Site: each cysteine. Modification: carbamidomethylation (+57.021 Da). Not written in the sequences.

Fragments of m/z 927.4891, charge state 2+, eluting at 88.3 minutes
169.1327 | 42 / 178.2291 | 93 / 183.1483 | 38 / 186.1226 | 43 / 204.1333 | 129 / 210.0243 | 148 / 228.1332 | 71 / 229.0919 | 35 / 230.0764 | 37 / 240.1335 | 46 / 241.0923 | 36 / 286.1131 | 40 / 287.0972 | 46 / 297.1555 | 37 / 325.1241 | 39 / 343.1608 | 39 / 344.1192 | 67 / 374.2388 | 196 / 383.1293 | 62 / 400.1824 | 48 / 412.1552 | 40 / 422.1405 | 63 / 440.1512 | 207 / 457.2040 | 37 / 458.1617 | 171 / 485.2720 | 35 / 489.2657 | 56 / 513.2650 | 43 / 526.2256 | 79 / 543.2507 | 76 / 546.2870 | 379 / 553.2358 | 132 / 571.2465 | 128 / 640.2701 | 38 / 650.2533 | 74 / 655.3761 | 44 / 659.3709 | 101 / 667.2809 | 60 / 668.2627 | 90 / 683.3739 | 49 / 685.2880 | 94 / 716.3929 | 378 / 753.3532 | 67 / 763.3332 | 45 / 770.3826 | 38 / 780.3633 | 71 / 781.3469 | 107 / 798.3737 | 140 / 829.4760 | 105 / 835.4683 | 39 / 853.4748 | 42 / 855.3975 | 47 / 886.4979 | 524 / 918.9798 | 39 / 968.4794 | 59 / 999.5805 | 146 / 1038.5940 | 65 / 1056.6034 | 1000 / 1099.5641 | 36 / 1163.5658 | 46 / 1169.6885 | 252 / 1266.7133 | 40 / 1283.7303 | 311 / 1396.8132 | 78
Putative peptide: GGGGGGDINIGLGLGIGDGIGK, 99%
Modifications: none
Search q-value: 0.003
Termini: one end was not made by the enzyme
Residues whose order the peaks leave open: G6-D7, G19-I20, G21-K22
Ion assignments: {"186.1226": "y2-H2O", "204.1333": "y2", "228.1332": "int. IN", "229.0919": "b4", "230.0764": "int. GGD", "286.1131": "b5", "287.0972": "int. GGGD", "325.1241": "b6-H2O", "343.1608": "int. DIN", "374.2388": "y4", "400.1824": "int. GDIN", "440.1512": "b7-H2O", "458.1617": "b7", "489.2657": "y5", "543.2507": "a8", "546.2870": "y6", "553.2358": "b8-H2O", "571.2465": "b8", "659.3709": "y7", "667.2809": "b9-H2O", "668.2627": "b9-NH3", "685.2880": "b9", "716.3929": "y8", "770.3826": "a10", "780.3633": "b10-H2O", "781.3469": "b10-NH3", "798.3737": "b10", "829.4760": "y9", "855.3975": "b11", "886.4979": "y10", "918.9798": "precursor-NH3++", "968.4794": "b12", "999.5805": "y11", "1038.5940": "y12-H2O", "1056.6034": "y12", "1169.6885": "y13", "1266.7133": "y14-NH3", "1283.7303": "y14", "1396.8132": "y15"}

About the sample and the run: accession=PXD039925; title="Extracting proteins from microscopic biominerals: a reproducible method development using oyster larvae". Source species: Magallana hongkongensis. Method development for extracting proteins from microscopic biominerals, using the larval shells of the Hong Kong oyster. Shell proteins were extracted and analysed by bottom-up proteomics to establish a reproducible workflow. The sample: material: larval shell; time: larva. The sample was digested using trypsin. The spectra come from Orbitrap Fusion Lumos, and fragmentation was by HCD.